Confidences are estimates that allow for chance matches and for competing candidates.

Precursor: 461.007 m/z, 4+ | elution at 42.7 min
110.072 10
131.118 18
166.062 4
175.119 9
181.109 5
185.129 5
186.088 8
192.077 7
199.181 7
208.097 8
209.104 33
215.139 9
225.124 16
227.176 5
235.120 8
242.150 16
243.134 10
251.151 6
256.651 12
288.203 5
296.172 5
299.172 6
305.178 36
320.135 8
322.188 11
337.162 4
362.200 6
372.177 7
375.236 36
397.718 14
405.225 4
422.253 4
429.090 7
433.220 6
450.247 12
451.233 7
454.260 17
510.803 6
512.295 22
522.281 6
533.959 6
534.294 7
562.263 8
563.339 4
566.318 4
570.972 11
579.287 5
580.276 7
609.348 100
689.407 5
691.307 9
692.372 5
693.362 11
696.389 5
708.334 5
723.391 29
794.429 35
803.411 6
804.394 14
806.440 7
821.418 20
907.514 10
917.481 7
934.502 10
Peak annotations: 110.072 Imm-H, 175.119 y1, 181.109 internal AH-CO, 185.129 internal LA, 186.088 internal AN, 199.181 internal LL-CO, 209.104 internal AH, 215.139 internal LE-CO, 225.124 b2-NH3, 227.176 internal LL, 235.120 internal PH, 242.150 b2, 243.134 internal LE, 251.151 internal HL, 256.651 y4(2+), 288.203 y2, 296.172 y5-H2O(2+), 299.172 internal LAN, 305.178 y5(2+), 322.188 internal AHL, 337.162 internal QAH, 362.200 y6(2+), 372.177 internal LEQ(deam), 375.236 y3, 397.718 y7(2+), 422.253 a4, 433.220 b4-NH3, 450.247 b4, 451.233 internal AHLE, 454.260 y8(2+), 510.803 y9(2+), 512.295 y4, 533.959 y14(3+), 534.294 y14(3+) M+1, 566.318 y10-H2O(2+), 609.348 y5, 692.372 b6, 696.389 y12(2+), 723.391 y6, 794.429 y7, 803.411 b7-H2O, 804.394 b7-NH3, 821.418 b7, 907.514 y8, 917.481 b8-NH3, 934.502 b8
Possible peptides:
  LQAHLEQ(deam)LLANPHSLR, 98%
Chemical formula: C81H133N25O24 | Intensity explained: 82%

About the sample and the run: Origin (species): Homo sapiens. The protease here was trypsin. Peptides were fragmented with HCD.